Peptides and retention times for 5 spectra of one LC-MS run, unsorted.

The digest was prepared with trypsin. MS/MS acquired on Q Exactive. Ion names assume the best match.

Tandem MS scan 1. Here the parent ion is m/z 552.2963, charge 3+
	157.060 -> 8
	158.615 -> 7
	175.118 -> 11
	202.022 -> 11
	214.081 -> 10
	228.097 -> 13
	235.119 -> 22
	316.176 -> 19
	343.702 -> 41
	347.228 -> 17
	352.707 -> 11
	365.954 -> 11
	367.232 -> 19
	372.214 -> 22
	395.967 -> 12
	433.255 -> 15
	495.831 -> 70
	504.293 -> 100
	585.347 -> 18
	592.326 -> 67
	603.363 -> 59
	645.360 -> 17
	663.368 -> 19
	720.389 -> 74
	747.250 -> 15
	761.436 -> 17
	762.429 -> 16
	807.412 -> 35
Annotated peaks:
ion	m/z
b2	235.119
b3-H2O	316.176
b7-H2O++	343.702
y3	347.228
b7++	352.707
int. PVVA	367.232
b8-H2O++	372.214
b4	433.255
b5	504.293
b6-H2O	585.347
y6	592.326
b6	603.363
y7-H2O	645.360
y7	663.368
y8	720.389
b8	761.436
y9	807.412
Ranking:
* HPVVAVTGSSGAGTSTVK | 0.99
Eluted at 68.3 min

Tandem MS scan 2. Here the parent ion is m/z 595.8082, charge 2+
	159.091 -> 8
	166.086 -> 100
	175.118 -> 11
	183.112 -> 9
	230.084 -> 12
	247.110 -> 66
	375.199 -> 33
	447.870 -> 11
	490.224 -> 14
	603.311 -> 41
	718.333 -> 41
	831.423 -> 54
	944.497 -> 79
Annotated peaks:
ion	m/z
y1	175.118
b2-CH4SO	183.112
b2	247.110
y3	375.199
y4	490.224
y5	603.311
y6	718.333
y7	831.423
y8	944.497
Ranking:
* VM(+15.99)IIDLDAER | 0.99
Eluted at 106.2 min

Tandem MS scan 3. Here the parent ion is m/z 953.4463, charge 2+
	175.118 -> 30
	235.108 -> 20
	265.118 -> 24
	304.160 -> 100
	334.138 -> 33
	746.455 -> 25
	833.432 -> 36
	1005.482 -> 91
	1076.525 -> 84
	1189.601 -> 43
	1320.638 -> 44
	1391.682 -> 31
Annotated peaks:
ion	m/z
y1	175.118
int. YA	235.108
int. TY	265.118
y2	304.160
b3-H2O	334.138
y7	833.432
y9	1005.482
y10	1076.525
y11	1189.601
y12	1320.638
y13	1391.682
Ranking:
* YSTYAMLAGDTSILDER | 0.99
Eluted at 159.1 min

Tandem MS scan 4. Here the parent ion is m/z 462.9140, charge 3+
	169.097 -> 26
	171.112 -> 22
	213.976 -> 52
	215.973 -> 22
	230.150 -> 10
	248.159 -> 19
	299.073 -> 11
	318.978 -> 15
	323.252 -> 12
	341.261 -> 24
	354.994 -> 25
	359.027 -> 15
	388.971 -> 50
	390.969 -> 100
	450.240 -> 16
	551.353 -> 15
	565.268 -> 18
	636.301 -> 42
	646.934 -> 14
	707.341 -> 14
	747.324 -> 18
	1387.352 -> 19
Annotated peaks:
ion	m/z
b2	171.112
y2-H2O	230.150
y2	248.159
y4	450.240
b6	551.353
y5	565.268
y6	636.301
y7	707.341
Ranking:
* GLVPAIEAADAMTK | 0.99
Eluted at 136.1 min

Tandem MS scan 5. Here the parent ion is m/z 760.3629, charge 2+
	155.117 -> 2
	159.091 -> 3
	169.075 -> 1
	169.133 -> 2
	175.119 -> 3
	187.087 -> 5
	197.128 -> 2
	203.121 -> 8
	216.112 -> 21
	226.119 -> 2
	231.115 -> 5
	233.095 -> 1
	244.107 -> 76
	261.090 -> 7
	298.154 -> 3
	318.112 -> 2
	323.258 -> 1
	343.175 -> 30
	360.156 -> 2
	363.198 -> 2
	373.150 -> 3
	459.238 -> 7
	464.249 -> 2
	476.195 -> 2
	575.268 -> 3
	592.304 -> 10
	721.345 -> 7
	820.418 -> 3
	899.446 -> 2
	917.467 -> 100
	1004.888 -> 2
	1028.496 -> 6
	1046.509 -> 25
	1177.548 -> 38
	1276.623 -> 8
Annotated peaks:
ion	m/z
imm W	159.091
int. PV-CO	169.133
y1	175.119
int. PV	197.128
int. VM-CO	203.121
a2	216.112
int. VM	231.115
int. ME-CO	233.095
b2	244.107
int. ME	261.090
b3	343.175
int. VME	360.156
y3	363.198
y8++	459.238
y4	464.249
y5	592.304
y6	721.345
y7	820.418
y8	917.467
y9-H2O	1028.496
y9	1046.509
y10	1177.548
y11	1276.623
Ranking:
* GWVMEPVEQTTSR | 0.99
Eluted at 105.1 min